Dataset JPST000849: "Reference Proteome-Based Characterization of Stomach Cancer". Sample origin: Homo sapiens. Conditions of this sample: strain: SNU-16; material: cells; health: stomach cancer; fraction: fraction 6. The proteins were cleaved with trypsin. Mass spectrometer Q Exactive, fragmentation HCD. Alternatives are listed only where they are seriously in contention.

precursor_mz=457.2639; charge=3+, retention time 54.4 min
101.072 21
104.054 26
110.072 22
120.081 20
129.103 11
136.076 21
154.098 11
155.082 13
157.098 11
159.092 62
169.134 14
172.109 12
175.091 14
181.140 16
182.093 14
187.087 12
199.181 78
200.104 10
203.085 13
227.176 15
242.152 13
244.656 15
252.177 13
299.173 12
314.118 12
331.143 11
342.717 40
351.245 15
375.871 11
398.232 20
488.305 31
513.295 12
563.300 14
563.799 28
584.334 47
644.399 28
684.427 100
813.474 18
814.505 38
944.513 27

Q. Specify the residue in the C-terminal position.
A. Arginine (R).

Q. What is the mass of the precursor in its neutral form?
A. By the relation M = (m/z − 1.00728) × 3, M is 1368.770 Da.

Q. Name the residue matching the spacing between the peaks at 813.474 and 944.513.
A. With a residue mass of 131.040, methionine (M) matches the gap of 131.039.

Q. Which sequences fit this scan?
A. LLQAMEPVHVAR(+6.02)
Probability correct: 0.99

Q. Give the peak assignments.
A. y1 at 181.140 | y2 at 252.177 | y3 at 351.245 | y4 at 488.305 | y4²⁺ at 244.656 | y6 at 684.427 | y6²⁺ at 342.717 | y7 at 813.474 | y8 at 944.513 | b2 at 227.176 | y7-H2O²⁺ at 398.232 | y10-H2O²⁺ at 563.300 | y10-NH3²⁺ at 563.799 | a2 at 199.181 | int. QA-CO at 172.109 | int. AM-CO at 175.091 | int. QA at 200.104 | int. AM at 203.085 | int. LQ at 242.152 | int. QAM at 331.143 | Imm-Q at 101.072 | Imm-M at 104.054 | Imm-H at 110.072

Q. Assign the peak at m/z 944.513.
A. The annotation at m/z 944.513 is y8, which stands for the last 8 residues (MEPVHVAR), charge 1+.